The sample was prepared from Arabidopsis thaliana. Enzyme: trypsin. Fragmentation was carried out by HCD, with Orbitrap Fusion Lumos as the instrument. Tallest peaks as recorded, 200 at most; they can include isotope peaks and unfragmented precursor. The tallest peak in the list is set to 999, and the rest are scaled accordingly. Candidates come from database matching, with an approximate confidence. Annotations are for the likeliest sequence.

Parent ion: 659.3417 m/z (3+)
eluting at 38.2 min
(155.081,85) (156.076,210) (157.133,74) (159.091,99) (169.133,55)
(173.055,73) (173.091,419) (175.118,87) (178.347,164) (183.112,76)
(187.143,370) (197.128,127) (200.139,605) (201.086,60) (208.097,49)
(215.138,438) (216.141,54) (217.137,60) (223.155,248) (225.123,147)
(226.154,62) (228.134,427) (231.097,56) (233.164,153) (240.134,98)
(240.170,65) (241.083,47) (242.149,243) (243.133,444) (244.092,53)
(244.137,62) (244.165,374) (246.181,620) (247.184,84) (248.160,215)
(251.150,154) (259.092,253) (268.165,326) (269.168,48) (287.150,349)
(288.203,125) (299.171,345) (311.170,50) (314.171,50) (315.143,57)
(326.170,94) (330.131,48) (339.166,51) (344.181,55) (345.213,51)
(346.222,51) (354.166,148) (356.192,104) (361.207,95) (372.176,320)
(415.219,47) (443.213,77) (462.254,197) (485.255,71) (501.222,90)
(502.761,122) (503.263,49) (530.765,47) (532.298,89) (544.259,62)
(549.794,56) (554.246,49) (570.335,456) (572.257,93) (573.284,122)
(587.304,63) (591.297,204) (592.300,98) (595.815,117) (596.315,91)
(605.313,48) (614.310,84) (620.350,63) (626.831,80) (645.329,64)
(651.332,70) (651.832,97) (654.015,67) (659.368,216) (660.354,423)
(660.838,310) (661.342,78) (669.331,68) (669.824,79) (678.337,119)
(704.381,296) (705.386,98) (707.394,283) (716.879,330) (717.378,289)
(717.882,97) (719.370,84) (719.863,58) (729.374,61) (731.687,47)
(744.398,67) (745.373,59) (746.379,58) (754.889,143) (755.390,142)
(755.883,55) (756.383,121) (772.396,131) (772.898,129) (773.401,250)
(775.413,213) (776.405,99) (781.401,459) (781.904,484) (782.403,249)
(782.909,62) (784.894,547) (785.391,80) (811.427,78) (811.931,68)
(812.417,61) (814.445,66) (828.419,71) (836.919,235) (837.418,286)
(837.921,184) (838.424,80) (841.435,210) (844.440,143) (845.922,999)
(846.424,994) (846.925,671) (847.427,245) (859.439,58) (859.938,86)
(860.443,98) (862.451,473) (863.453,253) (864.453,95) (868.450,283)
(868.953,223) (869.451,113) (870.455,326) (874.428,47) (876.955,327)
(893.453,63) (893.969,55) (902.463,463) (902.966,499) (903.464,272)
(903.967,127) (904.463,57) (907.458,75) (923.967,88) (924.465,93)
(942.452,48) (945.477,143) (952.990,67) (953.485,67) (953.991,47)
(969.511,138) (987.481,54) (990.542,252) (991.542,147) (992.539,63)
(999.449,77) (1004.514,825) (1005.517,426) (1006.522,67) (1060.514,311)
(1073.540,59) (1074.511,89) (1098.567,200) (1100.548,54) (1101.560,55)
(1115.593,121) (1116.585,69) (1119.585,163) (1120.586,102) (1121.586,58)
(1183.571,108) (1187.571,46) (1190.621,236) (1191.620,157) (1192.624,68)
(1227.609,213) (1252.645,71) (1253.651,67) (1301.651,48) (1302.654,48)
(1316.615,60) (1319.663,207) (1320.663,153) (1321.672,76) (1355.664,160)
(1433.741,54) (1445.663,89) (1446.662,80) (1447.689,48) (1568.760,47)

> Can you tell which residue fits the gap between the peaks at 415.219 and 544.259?
The spacing comes out at 129.040. That corresponds to glutamate (E), residue mass 129.043.

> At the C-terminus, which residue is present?
Residue: lysine (K).

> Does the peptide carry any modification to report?
No.

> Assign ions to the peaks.
246.18 [y2 +VK], 361.21 [y3 +D], 462.25 [y4 +T], 591.30 [y5 +E], 704.38 [y6 +I], 775.41 [y7 +A], 862.45 [y8 +S], 990.54 [y9 +K], 1119.59 [y10 +E], 1190.62 [y11 +A], 595.82 [y11^2], 1319.66 [y12 +E], 716.88 [y13^2 +I], 781.40 [y14^2 +E], 845.92 [y15^2 +E], 902.46 [y16^2 +I], 952.99 [y17^2 +T], 173.09 [b2 +AT], 415.22 [b4 +IE], 544.26 [b5 +E], 344.18 [y3-NH3], 573.28 [y5-H2O], 287.15 [y5-H2O^2], 844.44 [y8-H2O], 587.30 [y11-NH3^2], 1301.65 [y12-H2O], 651.33 [y12-H2O^2], 772.40 [y14-H2O^2], 836.92 [y15-H2O^2], 893.45 [y16-H2O^2], 155.08 [b2-H2O], 268.17 [b3-H2O], 1183.57 [b11-H2O], 314.17 [internal IEA], 330.13 [internal EAE], 354.17 [internal IEE-H2O], 372.18 [internal IEE], 443.21 [internal EIEA], 247.18 [y2 isotope], 269.17 [b3-H2O isotope], 592.30 [y5 isotope], 596.32 [y11^2 isotope], 651.83 [y12-H2O^2 isotope], 705.39 [y6 isotope], 717.38 [y13^2 isotope], 717.88 [y13^2 2nd isotope], 772.90 [y14-H2O^2 isotope], 781.90 [y14^2 isotope], 782.40 [y14^2 2nd isotope], 782.91 [y14^2 3rd isotope], 837.42 [y15-H2O^2 isotope], 837.92 [y15-H2O^2 2nd isotope], 838.42 [y15-H2O^2 3rd isotope], 846.42 [y15^2 isotope], 846.93 [y15^2 2nd isotope], 847.43 [y15^2 3rd isotope], 863.45 [y8 isotope], 864.45 [y8 2nd isotope], 902.97 [y16^2 isotope], 903.46 [y16^2 2nd isotope], 903.97 [y16^2 3rd isotope], 953.49 [y17^2 isotope], 953.99 [y17^2 2nd isotope], 991.54 [y9 isotope], 992.54 [y9 2nd isotope], 1120.59 [y10 isotope], 1121.59 [y10 2nd isotope], 1191.62 [y11 isotope], 1192.62 [y11 2nd isotope], 1302.65 [y12-H2O isotope], 1320.66 [y12 isotope], 1321.67 [y12 2nd isotope]

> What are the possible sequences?
ATIEEIEAEKSAIETDVK (very high, 99%)